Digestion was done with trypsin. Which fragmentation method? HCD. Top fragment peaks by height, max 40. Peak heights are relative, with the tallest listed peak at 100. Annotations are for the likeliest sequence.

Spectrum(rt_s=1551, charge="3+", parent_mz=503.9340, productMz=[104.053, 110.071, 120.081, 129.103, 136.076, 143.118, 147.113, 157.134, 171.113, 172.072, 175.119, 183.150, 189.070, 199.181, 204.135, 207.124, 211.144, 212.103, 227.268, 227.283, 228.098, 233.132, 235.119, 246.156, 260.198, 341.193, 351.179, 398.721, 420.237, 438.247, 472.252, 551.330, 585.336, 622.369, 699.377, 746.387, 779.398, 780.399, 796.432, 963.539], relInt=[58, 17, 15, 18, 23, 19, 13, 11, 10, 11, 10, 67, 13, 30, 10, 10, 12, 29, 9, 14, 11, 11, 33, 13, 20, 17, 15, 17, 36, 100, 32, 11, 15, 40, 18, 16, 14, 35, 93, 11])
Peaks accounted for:
- 147.113: y1 +K
- 204.135: y2 +G
- 341.193: y3 +H
- 438.247: y4 +P
- 551.330: y5 +I
- 622.369: y6 +A
- 963.539: y10
- 189.070: b2 +MG
- 129.103: y1-H2O
- 420.237: y4-H2O
- 104.053: immonium M
- 110.071: immonium H
Match: MGSTGIGNGIAIPHGK
Confidence: 99%
Not ruled out: none found
Modified residues: none
Molecular formula: C64H108N20O20S
Error: +2.1 ppm
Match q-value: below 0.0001
Neutral mass: 1508.780 Da
Order taken from the database: M1-G2, S3-I6, G7-I10